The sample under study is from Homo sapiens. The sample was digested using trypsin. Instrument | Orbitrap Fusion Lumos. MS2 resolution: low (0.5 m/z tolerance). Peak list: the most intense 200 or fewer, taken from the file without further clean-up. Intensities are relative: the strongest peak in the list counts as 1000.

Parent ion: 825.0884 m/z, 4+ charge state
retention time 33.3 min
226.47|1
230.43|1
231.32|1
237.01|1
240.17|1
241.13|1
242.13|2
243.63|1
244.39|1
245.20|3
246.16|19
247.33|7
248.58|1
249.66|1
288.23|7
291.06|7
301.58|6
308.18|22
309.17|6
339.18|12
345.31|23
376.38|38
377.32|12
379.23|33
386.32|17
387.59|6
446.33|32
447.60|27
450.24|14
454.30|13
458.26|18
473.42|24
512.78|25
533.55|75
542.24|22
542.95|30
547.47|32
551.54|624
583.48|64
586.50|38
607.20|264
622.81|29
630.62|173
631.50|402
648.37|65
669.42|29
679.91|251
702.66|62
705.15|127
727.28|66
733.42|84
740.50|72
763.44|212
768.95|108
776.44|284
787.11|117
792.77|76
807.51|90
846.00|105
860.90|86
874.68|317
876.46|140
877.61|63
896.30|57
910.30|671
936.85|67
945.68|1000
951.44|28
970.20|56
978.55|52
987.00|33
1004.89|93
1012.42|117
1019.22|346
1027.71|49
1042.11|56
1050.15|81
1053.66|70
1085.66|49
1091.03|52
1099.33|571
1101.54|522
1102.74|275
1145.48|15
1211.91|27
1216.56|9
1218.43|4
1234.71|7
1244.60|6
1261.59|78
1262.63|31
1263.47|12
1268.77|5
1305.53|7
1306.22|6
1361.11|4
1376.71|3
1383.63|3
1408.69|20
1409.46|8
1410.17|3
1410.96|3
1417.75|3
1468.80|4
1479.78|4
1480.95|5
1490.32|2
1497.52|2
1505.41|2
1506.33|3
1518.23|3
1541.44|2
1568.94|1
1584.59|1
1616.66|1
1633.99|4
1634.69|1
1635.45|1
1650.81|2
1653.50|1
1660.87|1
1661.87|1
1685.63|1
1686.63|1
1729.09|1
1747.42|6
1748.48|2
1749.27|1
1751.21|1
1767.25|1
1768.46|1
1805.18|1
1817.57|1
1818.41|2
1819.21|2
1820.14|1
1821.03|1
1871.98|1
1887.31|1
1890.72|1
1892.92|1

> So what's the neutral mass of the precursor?
3296.324 Da; that is (m/z − 1.00728) times 4.

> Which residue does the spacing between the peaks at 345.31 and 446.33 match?
It works out to 101.02, which fits threonine (T) (residue mass 101.05).

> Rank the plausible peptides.
(tmt)-AMDNHS(ph)DS(ph)EEELAAFC(cam)PQLDDSTVAR - secure

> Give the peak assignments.
345.31 -> y(3), 446.33 -> y(4), 533.55 -> y(5), 547.47 -> b(3), 551.54 -> y(10)^2, 631.50 -> y(11)^2, 648.37 -> y(6), 705.15 -> y(12)^2, 740.50 -> y(13)^2, 763.44 -> y(7), 768.95 -> b(11)-H3PO4^2, 860.90 -> b(13)-H3PO4^2, 874.68 -> b(12)^2, 876.46 -> y(8), 877.61 -> y(8)+i, 896.30 -> b(14)-H3PO4^2, 910.30 -> b(13)^2, 945.68 -> b(14)^2, 970.20 -> b(15)-H3PO4^2, 1019.22 -> b(15)^2, 1050.15 -> b(16)-H3PO4^2, 1099.33 -> b(16)^2, 1101.54 -> y(10), 1102.74 -> y(10)+i, 1261.59 -> y(11), 1262.63 -> y(11)+i

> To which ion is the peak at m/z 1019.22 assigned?
m/z 1019.22, ion b(15)^2, the first 15 residues (AMDNHSDSEEELAAF), charge 2+.

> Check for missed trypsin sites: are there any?
Zero missed sites.